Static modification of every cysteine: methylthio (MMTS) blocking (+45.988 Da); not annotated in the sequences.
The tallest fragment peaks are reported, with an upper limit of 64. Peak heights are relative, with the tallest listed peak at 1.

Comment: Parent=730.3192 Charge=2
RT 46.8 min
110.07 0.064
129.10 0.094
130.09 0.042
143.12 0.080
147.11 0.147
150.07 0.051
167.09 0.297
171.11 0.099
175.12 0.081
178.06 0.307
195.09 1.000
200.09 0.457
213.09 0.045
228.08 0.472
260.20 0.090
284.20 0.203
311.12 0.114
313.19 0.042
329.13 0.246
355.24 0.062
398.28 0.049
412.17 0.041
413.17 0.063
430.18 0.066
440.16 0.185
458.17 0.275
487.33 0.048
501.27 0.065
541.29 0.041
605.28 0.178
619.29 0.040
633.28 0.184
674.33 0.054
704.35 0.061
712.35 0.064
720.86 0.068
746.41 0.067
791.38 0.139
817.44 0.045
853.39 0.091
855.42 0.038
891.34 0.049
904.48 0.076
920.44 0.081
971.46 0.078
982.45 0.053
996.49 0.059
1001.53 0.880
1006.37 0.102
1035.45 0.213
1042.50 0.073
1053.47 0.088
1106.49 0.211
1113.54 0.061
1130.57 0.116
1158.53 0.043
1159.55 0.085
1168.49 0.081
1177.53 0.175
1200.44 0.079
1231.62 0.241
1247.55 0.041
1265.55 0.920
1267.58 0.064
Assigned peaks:
mz,ion
147.11,y1 +K
260.20,y2 +L
619.29,y5 +EDD
853.39,y7 +SF
1053.47,y9 +AE
1168.49,y10 +D
1265.55,y11 +P
633.28,y11++
195.09,b2 +GH
1200.44,b11
129.10,y1-H2O
130.09,y1-NH3
1035.45,y9-H2O
1247.55,y11-H2O
412.17,b8-H2O++
167.09,a2
413.17,internal PDAE
110.07,imm H
Candidates, best first: {"GHPDAESFEDDLK": "99%"}
Formula: C62H90N16O25; Calculated monoisotopic mass: 1458.6263 Da; Precursor error: -1.7 ppm; Share of listed intensity explained: 37%; Bonds covered: 7 of 12; Precursor neutral mass: 1458.624 Da; Order taken from the database: G1-H2, A5-E6, S7-F8, E9-D11

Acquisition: This sample is of Rattus norvegicus origin. Conditions of this sample: strain: BXH6 recombinant inbred; material: liver; genotype: wild type. Peptides were produced with trypsin as the protease. How were the spectra acquired? On Orbitrap Exploris 480, using HCD.